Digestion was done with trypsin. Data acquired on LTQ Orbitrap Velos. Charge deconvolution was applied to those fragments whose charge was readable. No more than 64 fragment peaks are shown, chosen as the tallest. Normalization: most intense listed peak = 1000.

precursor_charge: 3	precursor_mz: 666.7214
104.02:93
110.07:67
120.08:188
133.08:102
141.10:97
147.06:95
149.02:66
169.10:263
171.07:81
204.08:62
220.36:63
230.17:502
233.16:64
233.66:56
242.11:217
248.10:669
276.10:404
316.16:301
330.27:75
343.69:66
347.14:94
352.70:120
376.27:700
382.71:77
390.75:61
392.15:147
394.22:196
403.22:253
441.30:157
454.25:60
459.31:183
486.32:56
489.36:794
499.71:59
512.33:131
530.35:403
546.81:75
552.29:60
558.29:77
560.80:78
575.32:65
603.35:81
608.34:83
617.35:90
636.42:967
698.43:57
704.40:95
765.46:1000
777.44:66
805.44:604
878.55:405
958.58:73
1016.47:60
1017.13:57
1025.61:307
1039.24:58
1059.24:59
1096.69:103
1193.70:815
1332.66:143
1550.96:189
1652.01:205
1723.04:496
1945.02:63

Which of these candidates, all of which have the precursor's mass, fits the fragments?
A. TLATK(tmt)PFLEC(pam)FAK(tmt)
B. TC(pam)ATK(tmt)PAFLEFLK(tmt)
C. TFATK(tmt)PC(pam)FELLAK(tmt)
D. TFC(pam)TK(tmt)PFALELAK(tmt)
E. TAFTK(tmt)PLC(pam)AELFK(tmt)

B

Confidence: confident, 99%
Annotation:
- 765.46: y4
- 636.42: y3
- 1193.70: y8
- 489.36: y2
- 376.27: y1
- 248.10: a2
- 805.44: b5
- 230.17: tag ion
- 1723.04: y11
- 878.55: y5
- 276.10: b2
- 530.35: internal ATK(tmt)
- 1025.61: y6
- 316.16: internal PAF
- 169.10: internal PA
- 403.22: b5++
- 1652.01: y10
- 394.22: b5-H2O++
- 1550.96: y9
- 120.08: imm F
- 459.31: internal TK(tmt)
- 441.30: internal TK(tmt)-H2O
- 512.33: internal ATK(tmt)-H2O
- 141.10: internal PA-CO
- 704.40: internal C(pam)ATK(tmt)
- 347.14: b3
- 617.35: b9++
- 608.34: b9-H2O++
- 560.80: b8++
- 558.29: internal PAFLE
- 777.44: a5
- 552.29: b8-NH3++